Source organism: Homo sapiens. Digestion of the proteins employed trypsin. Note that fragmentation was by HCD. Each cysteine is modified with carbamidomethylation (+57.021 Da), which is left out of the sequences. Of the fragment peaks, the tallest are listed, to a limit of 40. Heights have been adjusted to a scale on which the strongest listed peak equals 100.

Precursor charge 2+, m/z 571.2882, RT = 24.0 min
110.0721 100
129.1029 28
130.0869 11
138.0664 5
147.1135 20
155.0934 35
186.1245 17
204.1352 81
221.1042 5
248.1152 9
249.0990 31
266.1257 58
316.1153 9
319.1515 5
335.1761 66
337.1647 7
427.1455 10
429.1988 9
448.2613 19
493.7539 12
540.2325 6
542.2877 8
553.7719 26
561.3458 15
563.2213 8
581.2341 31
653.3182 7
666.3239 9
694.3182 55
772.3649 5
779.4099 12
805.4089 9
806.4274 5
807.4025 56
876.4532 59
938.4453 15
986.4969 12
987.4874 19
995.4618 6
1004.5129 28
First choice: HQAEN(deam)LLMGK
Match probability: 99%
Chemical formula: C48H80N14O16S
Precursor error: +1.8 ppm
Matched intensity: 88%
Bond coverage: 8 of 9
Taxon: Homo sapiens
Annotation: 110.0721 = immonium H, 204.1352 = y2, 335.1761 = y3, 876.4532 = y8, 266.1257 = b2, 807.4025 = b7, 694.3182 = b6, 581.2341 = b5, 249.0990 = b2-NH3, 1004.5129 = y9, 129.1029 = y1-H2O, 147.1135 = y1, 448.2613 = y4, 987.4874 = y9-NH3, 186.1245 = y2-H2O, 561.3458 = y5, 938.4453 = b8, 986.4969 = y9-H2O, 779.4099 = a7, 493.7539 = y9-H2O++, 130.0869 = y1-NH3, 429.1988 = internal AEN(deam)L, 248.1152 = b2-H2O, 805.4089 = y7, 666.3239 = a6, 316.1153 = internal AEN(deam), 563.2213 = b5-H2O, 337.1647 = b3, 995.4618 = b9, 319.1515 = b3-H2O